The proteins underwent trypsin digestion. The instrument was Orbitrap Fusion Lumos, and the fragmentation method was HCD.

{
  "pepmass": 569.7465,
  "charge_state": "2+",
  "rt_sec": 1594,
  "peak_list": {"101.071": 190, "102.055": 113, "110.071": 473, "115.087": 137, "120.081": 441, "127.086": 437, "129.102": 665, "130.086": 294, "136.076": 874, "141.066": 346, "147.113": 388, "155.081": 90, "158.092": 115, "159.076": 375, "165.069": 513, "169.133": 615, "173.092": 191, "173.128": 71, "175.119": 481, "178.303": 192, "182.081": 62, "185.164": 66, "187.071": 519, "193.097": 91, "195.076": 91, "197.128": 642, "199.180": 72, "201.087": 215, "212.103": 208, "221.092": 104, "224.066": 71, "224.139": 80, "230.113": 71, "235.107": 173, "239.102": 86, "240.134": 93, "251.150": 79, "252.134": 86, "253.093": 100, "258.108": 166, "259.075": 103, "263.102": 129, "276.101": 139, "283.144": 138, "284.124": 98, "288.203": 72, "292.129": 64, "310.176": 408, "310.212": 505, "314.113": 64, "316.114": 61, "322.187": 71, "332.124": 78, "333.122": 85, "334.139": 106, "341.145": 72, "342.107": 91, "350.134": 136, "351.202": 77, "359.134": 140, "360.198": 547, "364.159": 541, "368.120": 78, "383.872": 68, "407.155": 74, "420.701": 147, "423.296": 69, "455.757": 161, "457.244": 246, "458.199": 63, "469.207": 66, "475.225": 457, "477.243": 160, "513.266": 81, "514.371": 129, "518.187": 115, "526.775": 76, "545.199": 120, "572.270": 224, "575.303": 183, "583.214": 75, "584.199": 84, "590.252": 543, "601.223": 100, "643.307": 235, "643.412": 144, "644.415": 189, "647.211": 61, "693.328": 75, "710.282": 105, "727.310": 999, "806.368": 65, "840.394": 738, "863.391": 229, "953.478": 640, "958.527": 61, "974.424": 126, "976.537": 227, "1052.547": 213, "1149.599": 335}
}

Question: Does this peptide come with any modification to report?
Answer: Yes. Mods: oxidation on M1.

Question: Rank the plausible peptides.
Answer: M(ox)QGYADFYK, 0.99

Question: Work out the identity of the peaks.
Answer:
ion	m/z
y1	147.113
y2	310.176
y3	457.244
y4	572.270
y5	643.307
y6	806.368
y7	863.391
b2	276.101
b3	333.122
y1-H2O	129.102
y1-NH3	130.086
y8-NH3	974.424
b2-CH4SO	212.103
b2-NH3	259.075
immonium Q	101.071
immonium F	120.081
immonium Y	136.076

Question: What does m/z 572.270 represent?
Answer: The peak at m/z 572.270 is assigned to y4, which represents the last 4 residues (DFYK), charge 1+.